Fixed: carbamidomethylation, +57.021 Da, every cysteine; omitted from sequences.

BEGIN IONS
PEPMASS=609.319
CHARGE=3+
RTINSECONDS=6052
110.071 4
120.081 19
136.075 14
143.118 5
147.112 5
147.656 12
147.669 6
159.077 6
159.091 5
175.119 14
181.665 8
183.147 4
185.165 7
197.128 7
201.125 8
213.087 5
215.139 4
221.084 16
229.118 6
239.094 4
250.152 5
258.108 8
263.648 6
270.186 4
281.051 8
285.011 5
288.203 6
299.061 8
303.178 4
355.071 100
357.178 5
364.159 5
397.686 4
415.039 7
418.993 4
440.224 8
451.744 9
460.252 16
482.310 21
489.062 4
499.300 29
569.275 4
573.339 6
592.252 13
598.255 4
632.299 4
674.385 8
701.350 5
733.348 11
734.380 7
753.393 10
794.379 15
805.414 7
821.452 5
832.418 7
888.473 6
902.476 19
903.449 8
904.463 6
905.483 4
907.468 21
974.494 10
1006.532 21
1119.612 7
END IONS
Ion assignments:
175.119 → y1
288.203 → y2
632.299 → y5
733.348 → y6
832.418 → y7
903.449 → y8
974.494 → y9
569.275 → b5
753.393 → b7
905.483 → b9-H2O
159.091 → immonium W
Top hit: WGEVPIAVAAVTNDDLR
Assignment confidence: 0.90
Modifications: none; Molecular formula: C81H128N22O26; Calculated mass: 1824.9370 Da; Matched intensity: 13%; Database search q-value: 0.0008; Taxon: Mycobacterium tuberculosis; Order not shown by the fragments: W1-P5, I6-A7, N13-D15

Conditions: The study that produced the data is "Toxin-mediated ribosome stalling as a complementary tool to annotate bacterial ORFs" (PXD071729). The sample is from Mycobacterium tuberculosis H37Rv. Digestion of the proteins employed trypsin. The instrument was Orbitrap Eclipse.